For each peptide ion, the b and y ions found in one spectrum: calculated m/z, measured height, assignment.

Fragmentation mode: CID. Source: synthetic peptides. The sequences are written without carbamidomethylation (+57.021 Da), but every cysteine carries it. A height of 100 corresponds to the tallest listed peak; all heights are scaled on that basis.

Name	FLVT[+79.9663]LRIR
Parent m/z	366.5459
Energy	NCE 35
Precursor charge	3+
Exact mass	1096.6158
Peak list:
{175.119, 2} = y1
{261.160, 27} = b2
{279.198, 15} = y4^2
{288.203, 6} = y2
{360.228, 4} = b3
{419.239, 100} = y6^2
{444.304, 1} = y3
{475.781, 19} = y7^2
{541.242, 1} = b4
$$$$

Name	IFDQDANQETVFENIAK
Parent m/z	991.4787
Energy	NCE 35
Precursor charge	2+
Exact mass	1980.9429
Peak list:
{331.234, 4} = y3
{376.187, 3} = b3
{445.277, 18} = y4
{504.245, 5} = b4
{525.777, 3} = y9^2
{574.320, 22} = y5
{589.806, 2} = y10^2
{619.272, 8} = b5
{682.346, 1} = y12^2
{690.309, 6} = b6
{721.388, 100} = y6
{739.860, 5} = y13^2
{803.889, 18} = y14^2
{804.352, 17} = b7
{820.456, 30} = y7
{861.402, 45} = y15^2
{921.504, 58} = y8
{932.411, 13} = b8
{934.937, 32} = y16^2
{1050.547, 46} = y9
{1061.453, 14} = b9
{1162.501, 11} = b10
{1178.605, 34} = y10
{1261.570, 28} = b11
{1292.648, 56} = y11
{1363.685, 38} = y12
{1408.638, 6} = b12
{1478.712, 45} = y13
{1537.681, 9} = b13
{1606.771, 3} = y14
{1651.724, 5} = b14
{1721.798, 10} = y15
{1764.807, 6} = b15
{1835.845, 5} = b16
$$$$

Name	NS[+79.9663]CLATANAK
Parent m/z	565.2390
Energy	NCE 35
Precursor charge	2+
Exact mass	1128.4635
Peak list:
{218.150, 9} = y2
{282.049, 8} = b2
{332.193, 33} = y3
{344.703, 7} = y7^2
{403.230, 47} = y4
{424.718, 12} = y8^2
{442.079, 21} = b3
{504.278, 87} = y5
{508.218, 33} = y9^2
{555.163, 31} = b4
{575.315, 100} = y6
{626.200, 16} = b5
{688.399, 35} = y7
{727.248, 6} = b6
{798.285, 4} = b7
{848.429, 23} = y8
{912.328, 5} = b8
{983.365, 6} = b9
{1015.428, 1} = y9
$$$$

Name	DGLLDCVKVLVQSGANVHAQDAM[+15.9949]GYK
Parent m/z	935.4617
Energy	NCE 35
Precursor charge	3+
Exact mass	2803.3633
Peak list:
{286.140, 10} = b3
{367.198, 14} = y3
{450.200, 10} = y8^2
{514.251, 10} = b5
{518.729, 29} = y9^2
{557.302, 5} = b10^2
{568.264, 14} = y10^2
{585.270, 33} = y5
{625.285, 10} = y11^2
{660.804, 5} = y12^2
{670.866, 5} = b12^2
{674.281, 14} = b6
{689.314, 14} = y13^2
{700.297, 24} = y6
{732.830, 38} = y14^2
{742.893, 10} = b14^2
{773.350, 24} = b7
{778.411, 19} = b15^2
{796.860, 19} = y15^2
{828.356, 43} = y7
{835.433, 38} = b16^2
{846.394, 19} = y16^2
{884.967, 67} = b17^2
{899.393, 90} = y8
{901.445, 19} = b8
{902.936, 95} = y17^2
{952.470, 19} = y18^2
{953.496, 48} = b18^2
{989.015, 48} = b19^2
{1000.513, 43} = b9
{1016.518, 67} = y19^2
{1036.452, 86} = y9
{1053.044, 10} = b20^2
{1110.557, 100} = b21^2
{1113.597, 29} = b10
{1135.520, 19} = y10
{1146.067, 48} = y21^2
{1203.581, 52} = y22^2
{1212.666, 38} = b11
{1219.594, 19} = b23^2
{1249.563, 24} = y11
{1260.123, 29} = y23^2
{1316.665, 10} = y24^2
{1320.600, 10} = y12
{1329.636, 14} = b25^2
{1340.724, 24} = b12
{1345.175, 5} = y25^2
{1377.622, 10} = y13
{1464.654, 10} = y14
{1691.781, 5} = y16
{1768.926, 14} = b17
$$$$

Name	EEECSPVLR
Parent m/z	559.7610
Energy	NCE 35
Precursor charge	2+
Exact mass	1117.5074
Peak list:
{175.119, 14} = y1
{259.092, 4} = b2
{288.203, 22} = y2
{387.271, 16} = y3
{388.135, 6} = b3
{430.718, 25} = y7^2
{484.324, 100} = y4
{495.240, 4} = y8^2
{548.166, 9} = b4
{571.356, 70} = y5
{635.198, 3} = b5
{731.387, 26} = y6
{732.250, 14} = b6
{831.319, 1} = b7
{860.429, 12} = y7
{944.403, 3} = b8
$$$$

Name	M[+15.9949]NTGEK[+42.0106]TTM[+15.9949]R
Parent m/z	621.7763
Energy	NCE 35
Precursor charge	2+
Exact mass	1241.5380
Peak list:
{262.086, 47} = b2
{322.154, 10} = y2
{347.681, 2} = y5^2
{360.155, 2} = b6^2
{363.133, 24} = b3
{412.203, 1} = y6^2
{420.155, 3} = b4
{423.202, 37} = y3
{440.713, 6} = y7^2
{461.203, 2} = b8^2
{491.237, 13} = y8^2
{524.250, 73} = y4
{534.720, 1} = b9^2
{548.259, 4} = y9^2
{549.197, 26} = b5
{694.355, 61} = y5
{719.303, 14} = b6
{820.351, 6} = b7
{823.398, 20} = y6
{880.419, 100} = y7
{921.398, 2} = b8
{981.467, 47} = y8
{1068.434, 3} = b9
{1095.510, 4} = y9
$$$$

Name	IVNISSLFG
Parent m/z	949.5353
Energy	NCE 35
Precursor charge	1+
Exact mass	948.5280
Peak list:
{327.203, 2} = b3
{440.287, 4} = b4
{510.256, 2} = y5
{527.319, 4} = b5
{614.351, 10} = b6
{623.340, 5} = y6
{727.435, 61} = b7
{737.383, 5} = y7
{836.451, 10} = y8
{874.503, 100} = b8
$$$$

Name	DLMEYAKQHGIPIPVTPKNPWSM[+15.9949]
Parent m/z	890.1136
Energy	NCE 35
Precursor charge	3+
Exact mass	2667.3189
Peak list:
{360.159, 3} = b3
{489.201, 9} = b4
{490.231, 2} = b8^2
{536.217, 8} = y4
{558.761, 2} = b9^2
{586.792, 33} = y10^2
{587.271, 22} = b10^2
{643.814, 19} = b11^2
{650.260, 3} = y5
{652.265, 6} = b5
{691.860, 23} = y12^2
{723.302, 8} = b6
{748.882, 56} = b13^2
{776.913, 2} = y14^2
{778.355, 2} = y6
{797.408, 4} = b14^2
{845.443, 14} = y15^2
{846.943, 10} = b15^2
{851.397, 4} = b7
{875.408, 28} = y7
{897.466, 2} = b16^2
{909.472, 2} = y16^2
{973.519, 4} = y17^2
{976.456, 22} = y8
{979.455, 2} = b8
{1009.038, 16} = y18^2
{1010.040, 7} = b18^2
{1067.062, 9} = b19^2
{1075.524, 6} = y9
{1090.570, 8} = y19^2
{1115.588, 2} = b20^2
{1116.514, 5} = b9
{1155.091, 8} = y20^2
{1172.577, 100} = y10
{1173.536, 38} = b10
{1208.628, 15} = b21^2
{1220.611, 3} = y21^2
{1252.144, 5} = b22^2
{1285.661, 3} = y11
{1286.620, 62} = b11
{1382.714, 34} = y12
{1383.673, 15} = b12
{1496.757, 14} = b13
{1552.819, 1} = y14
$$$$

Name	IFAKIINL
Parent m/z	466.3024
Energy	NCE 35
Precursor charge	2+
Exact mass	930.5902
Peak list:
{246.145, 11} = y2
{261.160, 34} = b2
{332.197, 5} = b3
{359.229, 3} = y3
{400.755, 14} = b7^2
{409.760, 4} = y7^2
{573.376, 4} = b5
{600.408, 6} = y5
{671.445, 100} = y6
{686.460, 22} = b6
{800.503, 13} = b7
{818.513, 12} = y7
$$$$

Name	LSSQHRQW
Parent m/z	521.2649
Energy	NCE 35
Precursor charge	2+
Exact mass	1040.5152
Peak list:
{201.123, 9} = b2
{205.097, 4} = y1
{313.662, 11} = y4^2
{333.156, 6} = y2
{377.691, 8} = y5^2
{416.214, 3} = b4
{419.220, 60} = b7^2
{421.207, 100} = y6^2
{464.723, 87} = y7^2
{489.257, 58} = y3
{553.273, 17} = b5
{626.316, 57} = y4
{709.374, 20} = b6
{754.374, 17} = y5
{837.433, 5} = b7
{841.406, 36} = y6
{928.438, 5} = y7
$$$$

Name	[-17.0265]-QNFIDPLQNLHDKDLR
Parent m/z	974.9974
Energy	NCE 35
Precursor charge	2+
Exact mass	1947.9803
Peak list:
{288.203, 24} = y2
{373.151, 3} = b3
{403.230, 3} = y3
{486.235, 2} = b4
{531.325, 15} = y4
{569.802, 2} = y9^2
{601.262, 3} = b5
{626.344, 3} = y10^2
{646.352, 9} = y5
{674.870, 100} = y11^2
{698.314, 3} = b6
{732.384, 7} = y12^2
{783.411, 17} = y6
{788.926, 2} = y13^2
{862.460, 3} = y14^2
{896.495, 6} = y7
{939.457, 1} = b8
{1010.538, 14} = y8
{1053.500, 1} = b9
{1138.596, 6} = y9
{1166.584, 3} = b10
{1251.680, 1} = y10
{1303.643, 3} = b11
{1348.733, 9} = y11
{1418.670, 11} = b12
{1463.760, 4} = y12
{1546.765, 3} = b13
{1661.792, 19} = b14
{1774.876, 1} = b15
$$$$